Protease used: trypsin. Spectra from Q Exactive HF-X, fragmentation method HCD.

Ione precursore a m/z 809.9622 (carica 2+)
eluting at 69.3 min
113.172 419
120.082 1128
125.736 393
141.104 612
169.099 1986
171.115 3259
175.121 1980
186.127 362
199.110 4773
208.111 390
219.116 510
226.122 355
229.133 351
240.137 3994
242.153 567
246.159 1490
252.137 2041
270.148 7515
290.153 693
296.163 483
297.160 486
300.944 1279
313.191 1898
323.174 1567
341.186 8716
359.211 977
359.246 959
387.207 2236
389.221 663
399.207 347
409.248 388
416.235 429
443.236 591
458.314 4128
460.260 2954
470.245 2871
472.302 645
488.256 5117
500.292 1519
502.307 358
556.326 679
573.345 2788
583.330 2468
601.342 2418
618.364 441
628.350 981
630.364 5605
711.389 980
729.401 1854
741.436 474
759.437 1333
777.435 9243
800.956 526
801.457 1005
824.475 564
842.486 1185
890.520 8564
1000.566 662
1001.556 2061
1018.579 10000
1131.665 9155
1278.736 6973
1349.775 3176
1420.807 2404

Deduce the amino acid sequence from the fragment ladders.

Precursor m/z 809.9622 at 2+ works out to 1617.910 Da neutral mass.

The y series is read from the C-terminus and starts from water plus a proton (19.018):
y1 175.121: +156.103 = R
y2 246.159: +71.038 = A
y3 359.246: +113.087 = L/I
y4 458.314: +99.068 = V
y5 573.345: +115.031 = D
y6 630.364: +57.019 = G
y7 777.435: +147.071 = F
y8 890.520: +113.085 = L/I
y9 1018.579: +128.059 = Q
y10 1131.665: +113.086 = L/I
y11 1278.736: +147.071 = F
y12 1349.775: +71.039 = A
y13 1420.807: +71.032 = A
The gap from the last y ion to the whole peptide (MH+) is 198.11, which corresponds to a mass that would fit P + T

Reading from the N-terminal end, the b series starts at a proton (1.007):
b2 199.110: +198.103 = a mass that would fit P + T
b3 270.148: +71.038 = A
b4 341.186: +71.038 = A
b5 488.256: +147.070 = F
b6 601.342: +113.086 = L/I
b7 729.401: +128.059 = Q
b8 842.486: +113.085 = L/I

From these steps alone: <gap 198.103>AAFLQLFGDVLAR. L stands for leucine or isoleucine, which have the same mass.

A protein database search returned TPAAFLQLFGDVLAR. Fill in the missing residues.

TP weighs 198.100, for the gap of 198.103.
Whole peptide: calculated 1617.888 Da, measured 1617.910.

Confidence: 99%
Peak annotations: imm F = 120.08; internal PA-CO = 141.10; internal PA = 169.10; a2 = 171.12; y1 = 175.12; b2 = 199.11; internal AF = 219.12; y2-NH3 = 229.13; internal PAA = 240.14; a3 = 242.15; y2 = 246.16; b3-H2O = 252.14; b3 = 270.15; internal AAF = 290.15; a4 = 313.19; b4-H2O = 323.17; b4 = 341.19; y3 = 359.25; internal PAAF = 387.21; y7²⁺ = 389.22; y4 = 458.31; a5 = 460.26; b5-H2O = 470.25; b5 = 488.26; internal PAAFL = 500.29; internal FLQL = 502.31; y5 = 573.35; b6-H2O = 583.33; b6 = 601.34; internal PAAFLQ = 628.35; y6 = 630.36; b7-H2O = 711.39; b7 = 729.40; y14²⁺ = 759.44; y7 = 777.44; p-H2O²⁺ = 800.96; p-H2O²⁺ M+1 = 801.46; b8-H2O = 824.48; b8 = 842.49; y8 = 890.52; y9-H2O = 1000.57; y9-NH3 = 1001.56; y9 = 1018.58; y10 = 1131.67; y11 = 1278.74; y12 = 1349.78; y13 = 1420.81